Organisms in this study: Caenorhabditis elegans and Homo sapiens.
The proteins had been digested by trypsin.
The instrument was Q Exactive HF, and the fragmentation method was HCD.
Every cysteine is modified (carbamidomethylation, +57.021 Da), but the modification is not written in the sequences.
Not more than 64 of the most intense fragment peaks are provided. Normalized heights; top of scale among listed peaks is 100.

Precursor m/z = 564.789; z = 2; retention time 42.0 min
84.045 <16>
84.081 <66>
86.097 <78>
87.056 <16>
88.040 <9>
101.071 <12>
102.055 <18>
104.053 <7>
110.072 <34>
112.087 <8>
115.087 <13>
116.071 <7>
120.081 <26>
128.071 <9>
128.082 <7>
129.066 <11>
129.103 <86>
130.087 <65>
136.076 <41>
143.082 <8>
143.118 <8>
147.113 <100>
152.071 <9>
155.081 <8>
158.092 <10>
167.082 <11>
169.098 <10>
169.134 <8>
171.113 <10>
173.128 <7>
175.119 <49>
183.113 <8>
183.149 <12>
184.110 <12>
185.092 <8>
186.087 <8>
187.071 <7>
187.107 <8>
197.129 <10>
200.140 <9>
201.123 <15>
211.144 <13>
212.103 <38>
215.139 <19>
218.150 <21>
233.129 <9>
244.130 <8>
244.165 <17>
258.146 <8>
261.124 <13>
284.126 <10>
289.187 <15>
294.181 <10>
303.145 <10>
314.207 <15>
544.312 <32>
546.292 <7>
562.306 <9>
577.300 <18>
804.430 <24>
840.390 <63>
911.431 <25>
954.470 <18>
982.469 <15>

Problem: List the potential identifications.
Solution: YRIEYDAAK [highly likely]

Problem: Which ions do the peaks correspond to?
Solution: 84.045: Imm-E-H2O; 84.081: Imm-K-NH3; 86.097: Imm-L/I; 88.040: Imm-D; 102.055: Imm-E; 112.087: Imm-R-NH3; 129.103: y1-H2O; 130.087: y1-NH3; 136.076: Imm-Y; 147.113: y1; 200.140: y2-H2O; 201.123: y2-NH3; 218.150: y2; 289.187: y3; 303.145: b2-NH3; 562.306: b4; 840.390: b6; 911.431: b7; 954.470: a8; 982.469: b8

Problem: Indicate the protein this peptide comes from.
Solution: Lamin-1 (lmn-1, Q21443, Caenorhabditis elegans), residues 116 to 124.